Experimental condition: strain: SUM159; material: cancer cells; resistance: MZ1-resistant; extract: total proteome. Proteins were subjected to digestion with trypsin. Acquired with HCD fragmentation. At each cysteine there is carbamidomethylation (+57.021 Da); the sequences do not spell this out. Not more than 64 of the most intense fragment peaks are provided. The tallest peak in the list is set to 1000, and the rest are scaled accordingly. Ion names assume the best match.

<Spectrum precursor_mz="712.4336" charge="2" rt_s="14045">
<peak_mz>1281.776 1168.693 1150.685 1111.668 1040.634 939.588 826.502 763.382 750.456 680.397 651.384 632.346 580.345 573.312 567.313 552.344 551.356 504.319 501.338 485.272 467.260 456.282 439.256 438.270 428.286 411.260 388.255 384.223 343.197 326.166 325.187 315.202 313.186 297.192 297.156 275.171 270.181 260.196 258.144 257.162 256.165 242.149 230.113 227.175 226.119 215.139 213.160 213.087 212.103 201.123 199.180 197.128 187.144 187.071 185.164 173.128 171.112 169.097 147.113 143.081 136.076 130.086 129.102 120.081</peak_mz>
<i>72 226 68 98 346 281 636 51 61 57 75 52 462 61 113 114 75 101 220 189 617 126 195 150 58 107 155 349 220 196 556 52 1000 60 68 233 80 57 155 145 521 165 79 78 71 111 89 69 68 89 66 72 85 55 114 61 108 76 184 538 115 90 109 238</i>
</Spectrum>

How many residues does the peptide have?
Number of residues: 13.

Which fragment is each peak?
129.10  y1-H2O
130.09  y1-NH3
143.08  b1
147.11  y1
171.11  internal-LG
187.14  internal-TL-CO
197.13  internal-TL-H2O
199.18  internal-LL-CO
212.10  internal-GAT-H2O
213.09  internal-PD
215.14  internal-TL
227.18  internal-LL
230.11  internal-GAT
242.15  internal-IQ
256.17  b2
257.16  y2-H2O
258.14  y2-NH3
275.17  y2
313.19  b3
343.20  internal-LGAT
384.22  b4
388.26  y3
439.26  internal-LLPD
467.26  b5-H2O
485.27  b5
501.34  y4
567.31  internal-PDLIQ
580.35  b6-H2O
826.50  y7
939.59  y8
1040.63  y9
1111.67  y10
1150.69  y11-H2O
1168.69  y11
1281.78  y12

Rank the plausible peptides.
[Carbamyl]-VLGATLLPDLIQK (90%)

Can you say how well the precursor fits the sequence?
Calculation gives m/z 712.4296, hence an error of +5.6 ppm.